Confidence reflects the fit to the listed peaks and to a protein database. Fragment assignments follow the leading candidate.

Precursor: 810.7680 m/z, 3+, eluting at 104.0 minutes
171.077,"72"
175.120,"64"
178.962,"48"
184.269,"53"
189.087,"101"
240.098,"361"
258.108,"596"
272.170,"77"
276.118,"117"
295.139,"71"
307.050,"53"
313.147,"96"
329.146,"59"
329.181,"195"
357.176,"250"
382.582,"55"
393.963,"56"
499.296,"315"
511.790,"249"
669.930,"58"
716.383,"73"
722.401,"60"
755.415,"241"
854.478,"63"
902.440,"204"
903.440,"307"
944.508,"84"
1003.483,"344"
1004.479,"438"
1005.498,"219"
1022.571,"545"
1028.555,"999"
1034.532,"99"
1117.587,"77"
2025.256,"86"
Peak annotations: 175.120: y1, 272.170: y2, 755.415: y6, 854.478: y7, 1022.571: y9, 511.790: y9^2, 944.508: y17^2, 1028.555: y19^2, 189.087: b2, 276.118: b3, 171.077: b2-H2O, 258.108: b3-H2O, 357.176: b4-H2O
Peptide call: TSSVPATRPAQPSQPAVVQQQPR (prob. 90%)
Chemical formula: C103H172N34O34 | Precursor mass error: +1.9 ppm | Backbone bonds with an ion: 9 of 22 | Residues whose order the peaks leave open: T1-S2, P5-A6, T7-Q14, P15-A16, V18-Q21

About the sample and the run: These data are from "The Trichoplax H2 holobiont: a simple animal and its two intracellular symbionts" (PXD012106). Sample: Trichoplax sp. H2. Experimental condition: material: whole animals. Enzyme used for proteolysis: trypsin. Measured on Q Exactive (HCD).